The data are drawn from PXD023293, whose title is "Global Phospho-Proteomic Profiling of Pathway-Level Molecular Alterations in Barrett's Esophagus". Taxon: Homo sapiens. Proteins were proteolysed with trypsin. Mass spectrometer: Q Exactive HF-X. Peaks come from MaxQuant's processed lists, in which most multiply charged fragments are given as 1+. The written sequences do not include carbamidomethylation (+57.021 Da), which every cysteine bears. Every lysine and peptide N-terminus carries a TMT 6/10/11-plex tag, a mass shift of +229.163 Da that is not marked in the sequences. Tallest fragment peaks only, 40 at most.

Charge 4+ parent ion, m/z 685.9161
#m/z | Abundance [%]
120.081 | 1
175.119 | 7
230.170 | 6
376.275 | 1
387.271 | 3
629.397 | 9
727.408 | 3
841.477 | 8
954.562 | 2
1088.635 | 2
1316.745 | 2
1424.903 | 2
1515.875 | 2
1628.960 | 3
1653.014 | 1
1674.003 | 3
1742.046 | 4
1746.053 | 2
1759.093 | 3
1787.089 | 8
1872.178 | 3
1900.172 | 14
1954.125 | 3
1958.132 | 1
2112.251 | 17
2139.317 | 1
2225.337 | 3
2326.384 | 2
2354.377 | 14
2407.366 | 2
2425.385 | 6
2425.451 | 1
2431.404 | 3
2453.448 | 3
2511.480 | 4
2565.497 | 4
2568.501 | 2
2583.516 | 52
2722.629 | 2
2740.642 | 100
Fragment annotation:
mz,ion
175.12,y1 +R
387.27,y3 +VL
629.40,y5 +LE
841.48,y7 +PD
954.56,y8 +L
1424.90,y10 +KL
1653.01,y12 +VE
2139.32,y14 +KE
1088.64,b6
1316.75,b8 +VE
1674.00,b9 +K
1787.09,b10 +L
1900.17,b11 +L
2112.25,b13 +PD
2225.34,b14 +L
2354.38,b15 +E
2453.45,b16 +V
1759.09,a10
1872.18,a11
2326.38,a15
2425.45,a16
2740.64,precursor
230.17,tag ion
Sequence: SGVEKEVEKLLPDLEVLR (very strong)
Modified residues: only the fixed ones
Chemical formula: C115[13C]12H217N26[15N]3O36
Precursor error: -0.1 ppm
Explained intensity: 70%
Bond coverage: 11 of 17
Protein match: Envoplakin (EVPL, Q92817)
Residues: 1225-1242
Protein's organism: Homo sapiens
Measured neutral mass: 2739.635 Da
Order not fixed by the main ion series: S1-E4, K5-E6, V7-E8, P12-D13